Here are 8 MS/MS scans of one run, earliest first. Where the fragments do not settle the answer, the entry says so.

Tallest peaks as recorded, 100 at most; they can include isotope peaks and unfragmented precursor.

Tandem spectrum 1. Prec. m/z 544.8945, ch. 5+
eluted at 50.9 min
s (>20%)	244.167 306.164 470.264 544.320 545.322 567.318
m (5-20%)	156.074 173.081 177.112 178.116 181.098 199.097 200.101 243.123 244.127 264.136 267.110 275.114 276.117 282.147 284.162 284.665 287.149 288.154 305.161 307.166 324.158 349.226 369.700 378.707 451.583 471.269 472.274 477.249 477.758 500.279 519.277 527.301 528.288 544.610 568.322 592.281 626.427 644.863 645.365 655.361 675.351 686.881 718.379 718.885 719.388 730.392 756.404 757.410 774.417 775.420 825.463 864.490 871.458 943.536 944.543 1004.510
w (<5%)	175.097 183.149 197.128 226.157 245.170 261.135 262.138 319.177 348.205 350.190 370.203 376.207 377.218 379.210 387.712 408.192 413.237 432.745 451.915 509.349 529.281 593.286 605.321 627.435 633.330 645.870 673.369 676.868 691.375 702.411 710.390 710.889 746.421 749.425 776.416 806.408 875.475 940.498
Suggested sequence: unknown

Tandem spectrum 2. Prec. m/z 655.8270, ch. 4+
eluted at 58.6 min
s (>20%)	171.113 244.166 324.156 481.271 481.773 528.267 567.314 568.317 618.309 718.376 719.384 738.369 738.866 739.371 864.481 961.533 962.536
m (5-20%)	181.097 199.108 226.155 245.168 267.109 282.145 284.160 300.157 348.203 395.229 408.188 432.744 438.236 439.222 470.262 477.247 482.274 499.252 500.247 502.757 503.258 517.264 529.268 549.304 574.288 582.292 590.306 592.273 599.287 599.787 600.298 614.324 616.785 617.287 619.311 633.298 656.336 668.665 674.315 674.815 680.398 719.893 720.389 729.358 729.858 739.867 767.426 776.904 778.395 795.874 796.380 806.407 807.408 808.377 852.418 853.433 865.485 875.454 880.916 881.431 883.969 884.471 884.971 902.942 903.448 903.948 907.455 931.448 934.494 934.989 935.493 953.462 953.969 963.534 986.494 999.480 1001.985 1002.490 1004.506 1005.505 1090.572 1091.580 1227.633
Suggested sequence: not identified

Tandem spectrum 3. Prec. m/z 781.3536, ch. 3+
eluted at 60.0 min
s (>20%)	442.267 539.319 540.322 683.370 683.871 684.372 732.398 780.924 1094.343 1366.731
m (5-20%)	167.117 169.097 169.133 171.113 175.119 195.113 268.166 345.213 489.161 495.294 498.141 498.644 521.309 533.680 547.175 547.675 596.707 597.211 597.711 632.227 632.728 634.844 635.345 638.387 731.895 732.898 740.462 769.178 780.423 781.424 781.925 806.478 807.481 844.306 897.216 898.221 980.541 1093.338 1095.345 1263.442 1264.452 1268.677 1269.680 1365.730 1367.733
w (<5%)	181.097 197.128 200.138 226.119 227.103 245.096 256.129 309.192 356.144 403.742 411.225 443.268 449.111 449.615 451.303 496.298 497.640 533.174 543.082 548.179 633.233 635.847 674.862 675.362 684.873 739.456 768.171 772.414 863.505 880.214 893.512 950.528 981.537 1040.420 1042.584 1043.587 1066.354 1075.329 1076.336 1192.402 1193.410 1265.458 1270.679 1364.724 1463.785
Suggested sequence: M[Oxidation]PDEPEEPVVAVSSPAVPPPTK with an iron(III) ion in place of three protons (+52.911 Da); the site is not settled (90%)
Assignments: b2-CH4SO at 181.097 | b2 at 245.096 | int(SPA) at 256.129 | int(PAV) at 268.166 | y3 at 345.213 | y8++ at 403.742 | y4 at 442.267 | y4 13C at 443.268 | b4 at 489.161 | y5-H2O at 521.309 | y5 at 539.319 | y5 13C at 540.322 | y6 at 638.387 | b6 at 768.171 | y8 at 806.478 | y8 13C at 807.481 | y9 at 893.512 | b7 at 897.216 | y10 at 980.541 | y10 13C at 981.537 | b9-H2O at 1075.329 | b9-H2O 13C at 1076.336 | b9 at 1093.338 | b9 13C at 1094.343 | b9 13C2 at 1095.345 | b10 at 1192.402 | b10 13C at 1193.410 | b11 at 1263.442 | b11 13C at 1264.452 | b11 13C2 at 1265.458

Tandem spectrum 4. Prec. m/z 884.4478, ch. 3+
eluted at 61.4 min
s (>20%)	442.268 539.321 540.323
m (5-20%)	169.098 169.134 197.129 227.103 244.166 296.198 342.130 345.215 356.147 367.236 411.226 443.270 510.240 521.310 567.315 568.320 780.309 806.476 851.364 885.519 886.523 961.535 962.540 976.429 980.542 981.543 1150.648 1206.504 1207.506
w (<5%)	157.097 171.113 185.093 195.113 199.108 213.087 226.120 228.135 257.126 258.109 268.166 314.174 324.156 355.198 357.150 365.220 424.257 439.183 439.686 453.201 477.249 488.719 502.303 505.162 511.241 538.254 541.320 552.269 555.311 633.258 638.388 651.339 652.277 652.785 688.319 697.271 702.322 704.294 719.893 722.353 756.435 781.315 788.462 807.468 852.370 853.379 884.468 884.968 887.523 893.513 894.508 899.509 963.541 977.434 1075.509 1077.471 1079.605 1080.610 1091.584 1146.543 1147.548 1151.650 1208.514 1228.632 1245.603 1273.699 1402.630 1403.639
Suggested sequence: FAKM[Dioxidation]PDEPEEPVVAVSSPAVPPPTK (85%)
PTMs: dioxidation on M4 | Explained intensity: 72%
Assignments: int(SP-CO) at 157.097 | int(PA) at 169.098 | int(PV-CO) at 169.134 | int(VA) at 171.113 | int(SP) at 185.093 | int(PP) at 195.113 | int(PV) at 197.129 | int(PT) at 199.108 | int(PD) at 213.087 | int(EP) at 227.103 | int(PAV) at 268.166 | int(PVV) at 296.198 | int(PDE) at 342.130 | y3 at 345.215 | int(SPAV) at 355.198 | int(EPE) at 356.147 | int(EPE) 13C at 357.150 | int(PAVP) at 365.220 | int(PVVA) at 367.236 | y4-H2O at 424.257 | int(PDEP) at 439.183 | y4 at 442.268 | y4 13C at 443.270 | int(PEEP) at 453.201 | int(M[Dioxidation]PDE) at 505.162 | b4 at 510.240 | b4 13C at 511.241 | y5-H2O at 521.310 | y5 at 539.321 | y5 13C at 540.323 | int(PEEPV) at 552.269 | y12-NH3++ at 567.315 | y6 at 638.388 | int(PEEPVV) at 651.339 | b11++ at 652.277 | b11++ 13C at 652.785 | int(PDEPEE) at 697.271 | y8-H2O at 788.462 | y8 at 806.476 | b7 at 851.364 | b7 13C at 852.370 | b7 13C2 at 853.379 | y9 at 893.513 | y10-H2O at 962.540 | y10-H2O 13C at 963.541 | y10 at 980.542 | y10 13C at 981.543 | b9 at 1077.471 | y11 at 1079.605 | y11 13C at 1080.610 | y12 at 1150.648 | y12 13C at 1151.650 | b10 at 1206.504 | b10 13C at 1207.506 | b10 13C2 at 1208.514 | b12 at 1402.630 | b12 13C at 1403.639

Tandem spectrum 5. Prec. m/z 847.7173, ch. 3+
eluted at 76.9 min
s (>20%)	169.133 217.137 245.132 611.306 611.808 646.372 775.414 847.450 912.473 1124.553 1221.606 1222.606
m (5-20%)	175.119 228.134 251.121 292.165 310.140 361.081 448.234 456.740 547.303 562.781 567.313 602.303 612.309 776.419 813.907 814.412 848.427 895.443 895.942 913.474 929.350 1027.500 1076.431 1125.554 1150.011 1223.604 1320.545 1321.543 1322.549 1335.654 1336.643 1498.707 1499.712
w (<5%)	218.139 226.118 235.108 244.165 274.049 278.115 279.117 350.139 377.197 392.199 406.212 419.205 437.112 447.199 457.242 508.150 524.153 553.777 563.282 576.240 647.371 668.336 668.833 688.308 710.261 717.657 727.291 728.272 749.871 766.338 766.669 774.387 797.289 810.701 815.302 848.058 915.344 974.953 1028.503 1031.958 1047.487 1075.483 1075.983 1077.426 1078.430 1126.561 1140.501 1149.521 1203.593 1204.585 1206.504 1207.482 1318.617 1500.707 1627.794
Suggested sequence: LM[Oxidation]FSN[Ammonia-loss]C[Carbamidomethyl]YKYNPPDHEVVAMAR (60%)
Assignments: y1 at 175.119 | int(FS) at 235.108 | int(YN) at 278.115 | int(YK) at 292.165 | int(PPD) at 310.140 | y3 at 377.197 | int(KYN) at 406.212 | int(PPDH) at 447.199 | y4 at 448.234 | y8++ at 456.740 | y8++ 13C at 457.242 | int(SN[Ammonia-loss]C[Carbamidomethyl]Y) at 508.150 | y5 at 547.303 | y10-H2O++ at 553.777 | y10++ at 562.781 | y10++ 13C at 563.282 | int(PPDHE) at 576.240 | y11-H2O++ at 602.303 | y11++ at 611.306 | y11++ 13C at 611.808 | y11++ 13C2 at 612.309 | y6 at 646.372 | y6 13C at 647.371 | y7 at 775.414 | y7 13C at 776.419 | y14++ at 813.907 | y14++ 13C at 814.412 | y15++ at 895.443 | y15++ 13C at 895.942 | y8 at 912.473 | y8 13C at 913.474 | b7 at 915.344 | y9 at 1027.500 | y9 13C at 1028.503 | y10 at 1124.553 | y10 13C at 1125.554 | y10 13C2 at 1126.561 | y11-H2O at 1203.593 | b9 at 1206.504 | y11 at 1221.606 | y11 13C at 1222.606 | y11 13C2 at 1223.604 | y12-NH3 at 1318.617 | b10 at 1320.545 | b10 13C at 1321.543 | b10 13C2 at 1322.549 | y12 at 1335.654 | y13 at 1498.707 | y13 13C at 1499.712 | y13 13C2 at 1500.707

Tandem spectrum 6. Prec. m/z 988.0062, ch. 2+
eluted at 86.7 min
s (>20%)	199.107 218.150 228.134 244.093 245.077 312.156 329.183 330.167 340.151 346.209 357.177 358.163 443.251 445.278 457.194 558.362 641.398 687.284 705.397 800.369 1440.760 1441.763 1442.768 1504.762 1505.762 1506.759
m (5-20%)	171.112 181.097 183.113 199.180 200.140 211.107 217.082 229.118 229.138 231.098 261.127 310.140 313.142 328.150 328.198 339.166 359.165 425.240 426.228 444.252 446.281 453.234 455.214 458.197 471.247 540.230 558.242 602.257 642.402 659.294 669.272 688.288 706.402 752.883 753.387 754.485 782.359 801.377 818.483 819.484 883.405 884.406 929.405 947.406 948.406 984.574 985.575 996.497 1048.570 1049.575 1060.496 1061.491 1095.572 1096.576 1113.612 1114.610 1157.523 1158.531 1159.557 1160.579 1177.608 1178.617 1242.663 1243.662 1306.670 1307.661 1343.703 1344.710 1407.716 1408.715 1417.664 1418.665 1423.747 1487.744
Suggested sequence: IN[Deamidated]ELPTEETEIM[Oxidation]IVQAK (45%)
Assignments: y2-H2O at 200.140 | b2-H2O at 211.107 | y2 at 218.150 | b2 at 229.118 | int(PTE-H2O) at 310.140 | int(PTE) at 328.150 | y3-H2O at 328.198 | y3-NH3 at 329.183 | a3 at 330.167 | b3-H2O at 340.151 | y3 at 346.209 | b3 at 358.163 | b3 13C at 359.165 | a4 at 443.251 | a4 13C at 444.252 | y4 at 445.278 | y4 13C at 446.281 | b4-H2O at 453.234 | int(N[Deamidated]ELP) at 455.214 | int(PTEE) at 457.194 | int(PTEE) 13C at 458.197 | b4 at 471.247 | int(PTEET) at 558.242 | y5 at 558.362 | y6-CH4SO at 641.398 | y6-CH4SO 13C at 642.402 | int(PTEETE) at 687.284 | int(PTEETE) 13C at 688.288 | y6 at 705.397 | y6 13C at 706.402 | y13++ at 752.883 | y13++ 13C at 753.387 | y7-CH4SO at 754.485 | y7 at 818.483 | y7 13C at 819.484 | y9-CH4SO at 984.574 | y9-CH4SO 13C at 985.575 | y9 at 1048.570 | y9 13C at 1049.575 | y10-CH4SO at 1113.612 | y10-CH4SO 13C at 1114.610 | b10 at 1157.523 | b10 13C at 1158.531 | y10-NH3 at 1160.579 | y10 at 1177.608 | y10 13C at 1178.617 | y11-CH4SO at 1242.663 | y11-CH4SO 13C at 1243.662 | y11 at 1306.670 | y12-CH4SO at 1343.703 | y12-CH4SO 13C at 1344.710 | y12 at 1407.716 | y12 13C at 1408.715 | y13-CH4SO at 1440.760 | y13-CH4SO 13C at 1441.763 | y13-CH4SO 13C2 at 1442.768 | y13-NH3 at 1487.744 | y13 at 1504.762 | y13 13C at 1505.762 | y13 13C2 at 1506.759

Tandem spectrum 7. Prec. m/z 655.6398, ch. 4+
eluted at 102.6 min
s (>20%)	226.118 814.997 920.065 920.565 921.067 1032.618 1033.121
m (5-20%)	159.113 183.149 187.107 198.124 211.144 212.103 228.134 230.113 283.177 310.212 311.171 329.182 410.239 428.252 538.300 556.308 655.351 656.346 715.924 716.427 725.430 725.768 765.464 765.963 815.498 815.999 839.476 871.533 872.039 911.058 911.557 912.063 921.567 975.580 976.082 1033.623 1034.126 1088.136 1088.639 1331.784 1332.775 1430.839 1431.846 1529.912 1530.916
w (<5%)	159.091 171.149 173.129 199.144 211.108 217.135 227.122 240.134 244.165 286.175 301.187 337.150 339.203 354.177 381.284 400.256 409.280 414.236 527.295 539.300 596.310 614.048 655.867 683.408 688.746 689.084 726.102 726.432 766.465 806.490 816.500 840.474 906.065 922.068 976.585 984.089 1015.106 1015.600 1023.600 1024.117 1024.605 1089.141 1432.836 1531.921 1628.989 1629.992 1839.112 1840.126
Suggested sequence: AASVVQPQPLVVVKEEKIHS[Dehydrated]PIIR (20%) or AASVVQPQPLVVVKE[Dehydrated]EKIHSPIIR (5%) or AASVVQPQPLVVVKEE[Dehydrated]KIHSPIIR (5%)
The site of the modification is ambiguous.
Assignments (top candidate): int(SV-CO) at 159.113 | int(VV-CO) at 171.149 | int(PL-CO) at 183.149 | int(SV) at 187.107 | int(QP-CO) at 198.124 | int(VV) at 199.144 | int(PL) at 211.144 | b3-H2O at 212.103 | int(QP) at 226.118 | int(QP) 13C at 227.122 | int(VQ) at 228.134 | b3 at 230.113 | int(SVV) at 286.175 | a4 at 301.187 | int(PLV) at 310.212 | b4-H2O at 311.171 | b4 at 329.182 | int(QPL) at 339.203 | int(QPQ) at 354.177 | y7-H2O++ at 400.256 | int(PLVV) at 409.280 | b5-H2O at 410.239 | int(SVVQ) at 414.236 | b5 at 428.252 | b6-H2O at 538.300 | b6-H2O 13C at 539.300 | b6 at 556.308 | y18+++ at 688.746 | y18+++ 13C at 689.084 | y12++ at 715.924 | y12++ 13C at 716.427 | y13++ at 765.464 | y13++ 13C at 765.963 | y13++ 13C2 at 766.465 | y14-NH3++ at 806.490 | y14++ at 814.997 | y14++ 13C at 815.498 | y14++ 13C2 at 815.999 | y14++ 13C3 at 816.500 | y15++ at 871.533 | y15++ 13C at 872.039 | y16-H2O++ at 911.058 | y16-NH3++ at 911.557 | y16-NH3++ 13C at 912.063 | y16++ at 920.065 | y16++ 13C at 920.565 | y16++ 13C2 at 921.067 | y16++ 13C3 at 921.567 | y17-NH3++ at 975.580 | y17-NH3++ 13C at 976.082 | y17-NH3++ 13C2 at 976.585 | y17++ at 984.089 | y18-H2O++ at 1023.600 | y18-NH3++ at 1024.117 | y18++ at 1032.618 | y18++ 13C at 1033.121 | y18++ 13C2 at 1033.623 | y18++ 13C3 at 1034.126 | y19-NH3++ at 1088.136 | y19-NH3++ 13C at 1088.639 | y19-NH3++ 13C2 at 1089.141 | y11 at 1331.784 | y12 at 1430.839 | y12 13C at 1431.846 | y13 at 1529.912 | y13 13C at 1530.916 | y13 13C2 at 1531.921 | y14 at 1628.989 | y14 13C at 1629.992 | y16 at 1839.112 | y16 13C at 1840.126

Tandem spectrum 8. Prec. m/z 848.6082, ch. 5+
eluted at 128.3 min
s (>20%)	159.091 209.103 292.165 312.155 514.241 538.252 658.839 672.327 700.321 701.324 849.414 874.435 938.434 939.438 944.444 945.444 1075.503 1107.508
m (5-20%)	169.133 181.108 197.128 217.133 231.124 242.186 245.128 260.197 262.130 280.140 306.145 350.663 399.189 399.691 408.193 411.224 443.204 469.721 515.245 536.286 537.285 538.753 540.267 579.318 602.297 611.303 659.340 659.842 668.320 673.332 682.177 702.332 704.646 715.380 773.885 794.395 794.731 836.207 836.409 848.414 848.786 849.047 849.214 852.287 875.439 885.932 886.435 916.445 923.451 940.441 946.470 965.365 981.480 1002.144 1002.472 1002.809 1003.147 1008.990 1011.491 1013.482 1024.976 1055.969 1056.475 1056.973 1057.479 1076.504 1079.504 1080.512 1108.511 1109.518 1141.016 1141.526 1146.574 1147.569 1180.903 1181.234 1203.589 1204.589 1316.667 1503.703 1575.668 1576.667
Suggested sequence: HAAYAWPFYKPVDVEALGLHDYC[Trioxidation]DIIKHPM[Oxidation]DMSTIK (75%) or HAAYAWPFYKPVDVEALGLHDYC[Trioxidation]DIIKHPMDM[Oxidation]STIK (5%)
The site of the modification is ambiguous.
Assignments (top candidate): immonium W at 159.091 | int(PV-CO) at 169.133 | a2 at 181.108 | int(PV) at 197.128 | b2 at 209.103 | int(PF-CO) at 217.133 | y2-H2O at 242.186 | int(PF) at 245.128 | y2 at 260.197 | b3-H2O at 262.130 | b3 at 280.140 | int(YK) at 292.165 | int(AAY) at 306.145 | int(PVD) at 312.155 | b6++ at 350.663 | b7++ at 399.189 | b7++ 13C at 399.691 | int(PFY) at 408.193 | int(PVDV) at 411.224 | b4 at 443.204 | y8++ at 469.721 | b5 at 514.241 | b5 13C at 515.245 | int(PFYK) at 536.286 | int(PFYK) 13C at 537.285 | y9++ at 538.252 | y9++ 13C at 538.753 | int(PVDVE) at 540.267 | y5 at 579.318 | y10++ at 602.297 | int(PVDVEA) at 611.303 | y11++ at 658.839 | y11++ 13C at 659.340 | y11++ 13C2 at 659.842 | a6 at 672.327 | a6 13C at 673.332 | b6 at 700.321 | b6 13C at 701.324 | b6 13C2 at 702.332 | y12++ at 715.380 | b13++ at 773.885 | b21+++ at 794.395 | b21+++ 13C at 794.731 | y8-CH4SO at 874.435 | y8-CH4SO 13C at 875.439 | a8 at 916.445 | b16++ at 923.451 | y8 at 938.434 | y8 13C at 939.438 | y8 13C2 at 940.441 | b8 at 944.444 | b8 13C at 945.444 | y26+++ at 1002.144 | y26+++ 13C at 1002.472 | y26+++ 13C2 at 1002.809 | y26+++ 13C3 at 1003.147 | y9-CH4SO at 1011.491 | y17++ at 1055.969 | y17++ 13C at 1056.475 | y17++ 13C2 at 1056.973 | y17++ 13C3 at 1057.479 | y9 at 1075.503 | y9 13C at 1076.504 | a9 at 1079.504 | a9 13C at 1080.512 | b9 at 1107.508 | b9 13C at 1108.511 | b9 13C2 at 1109.518 | y19++ at 1141.016 | y19++ 13C at 1141.526 | y10 at 1203.589 | y10 13C at 1204.589 | y11 at 1316.667

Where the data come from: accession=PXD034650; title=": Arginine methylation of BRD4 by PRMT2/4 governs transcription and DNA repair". Origin (species): Homo sapiens. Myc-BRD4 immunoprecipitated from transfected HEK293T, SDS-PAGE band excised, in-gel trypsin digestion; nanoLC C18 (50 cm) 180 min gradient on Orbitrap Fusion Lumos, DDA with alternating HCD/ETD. The sample was digested using trypsin. The mass spectrometer used was Orbitrap Fusion Lumos, with HCD as the fragmentation method.